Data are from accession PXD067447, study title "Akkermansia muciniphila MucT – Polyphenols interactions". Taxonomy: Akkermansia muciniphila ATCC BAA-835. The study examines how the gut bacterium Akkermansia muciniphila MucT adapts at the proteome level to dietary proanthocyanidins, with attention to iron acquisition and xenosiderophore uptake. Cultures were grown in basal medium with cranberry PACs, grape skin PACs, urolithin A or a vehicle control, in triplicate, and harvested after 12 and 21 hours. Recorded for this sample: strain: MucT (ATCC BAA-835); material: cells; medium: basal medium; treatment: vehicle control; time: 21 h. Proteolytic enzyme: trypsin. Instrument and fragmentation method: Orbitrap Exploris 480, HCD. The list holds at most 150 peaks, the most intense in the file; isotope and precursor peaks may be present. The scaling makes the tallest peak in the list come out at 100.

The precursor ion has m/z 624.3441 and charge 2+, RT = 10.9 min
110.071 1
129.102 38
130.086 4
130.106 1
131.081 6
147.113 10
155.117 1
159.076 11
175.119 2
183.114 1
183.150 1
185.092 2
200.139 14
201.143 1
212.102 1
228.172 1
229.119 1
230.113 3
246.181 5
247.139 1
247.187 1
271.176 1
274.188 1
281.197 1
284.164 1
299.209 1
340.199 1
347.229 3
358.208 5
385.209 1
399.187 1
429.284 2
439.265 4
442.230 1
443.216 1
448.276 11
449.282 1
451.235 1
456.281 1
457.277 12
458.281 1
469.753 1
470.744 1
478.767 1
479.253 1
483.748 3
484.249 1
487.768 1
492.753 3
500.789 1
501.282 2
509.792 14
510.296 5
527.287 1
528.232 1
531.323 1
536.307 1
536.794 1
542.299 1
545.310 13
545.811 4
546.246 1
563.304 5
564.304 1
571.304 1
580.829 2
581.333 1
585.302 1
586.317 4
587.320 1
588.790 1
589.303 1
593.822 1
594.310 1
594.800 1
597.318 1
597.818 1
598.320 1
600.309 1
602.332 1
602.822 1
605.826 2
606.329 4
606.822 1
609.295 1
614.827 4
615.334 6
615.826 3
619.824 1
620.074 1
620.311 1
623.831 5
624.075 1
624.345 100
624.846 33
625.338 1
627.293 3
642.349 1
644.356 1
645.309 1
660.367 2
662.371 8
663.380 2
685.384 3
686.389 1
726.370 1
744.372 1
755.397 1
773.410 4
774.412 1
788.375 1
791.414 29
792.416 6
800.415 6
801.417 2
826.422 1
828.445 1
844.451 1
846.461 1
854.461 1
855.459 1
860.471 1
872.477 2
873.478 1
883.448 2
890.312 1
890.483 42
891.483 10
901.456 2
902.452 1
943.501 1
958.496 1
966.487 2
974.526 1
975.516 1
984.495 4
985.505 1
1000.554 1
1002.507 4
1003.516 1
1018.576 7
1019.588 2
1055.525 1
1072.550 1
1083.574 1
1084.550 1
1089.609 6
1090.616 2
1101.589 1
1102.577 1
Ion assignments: 147.11 (y1), 246.18 (y2), 347.23 (y3), 448.28 (y4), 563.30 (y5), 662.37 (y6), 791.41 (y7), 890.48 (y8), 1018.58 (y9), 509.79 (y9^2), 1089.61 (y10), 545.31 (y10^2), 580.83 (y11^2), 159.08 (b2), 230.11 (b3), 358.21 (b4), 457.28 (b5), 586.32 (b6), 685.38 (b7), 800.42 (b8), 901.46 (b9), 451.24 (b9^2), 1002.51 (b10), 129.10 (y1-18), 130.09 (y1-17), 228.17 (y2-18), 644.36 (y6-18), 773.41 (y7-18), 872.48 (y8-18), 500.79 (y9-18^2), 501.28 (y9-17^2), 536.31 (y10-18^2), 536.79 (y10-17^2), 212.10 (b3-18), 340.20 (b4-18), 439.27 (b5-18), 883.45 (b9-18), 442.23 (b9-18^2), 984.50 (b10-18), 492.75 (b10-18^2), 1083.57 (b11-18), 1084.55 (b11-17), 131.08 (a2), 429.28 (a5), 615.33 (p-18^2), 624.35 (p^2), 200.14 (internal-AK), 229.12 (internal-VE), 271.18 (internal-AAK), 299.21 (internal-AKV), 443.22 (internal-VEVD), 456.28 (internal-KVEV), 130.11 (y1-18+i), 201.14 (internal-AK+i), 247.19 (y2+i), 449.28 (y4+i), 458.28 (b5+i), 510.30 (y9^2+i), 545.81 (y10^2+i), 564.30 (y5+i), 581.33 (y11^2+i), 587.32 (b6+i), 624.85 (p^2+i), 663.38 (y6+i), 686.39 (b7+i), 774.41 (y7-18+i), 792.42 (y7+i), 801.42 (b8+i), 873.48 (y8-18+i), 891.48 (y8+i), 902.45 (b9+i), 985.51 (b10-18+i), 1003.52 (b10+i), 1019.59 (y9+i), 1090.62 (y10+i)
Ranking:
- SAAKVEVDTTVK, probability 0.99
Modified residues: none; Calculated monoisotopic mass: 1246.6769 Da; Cleavages seen: 11 of 11; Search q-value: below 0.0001; Organism: Akkermansia muciniphila; Neutral mass: 1246.674 Da; Residues whose order the peaks leave open: none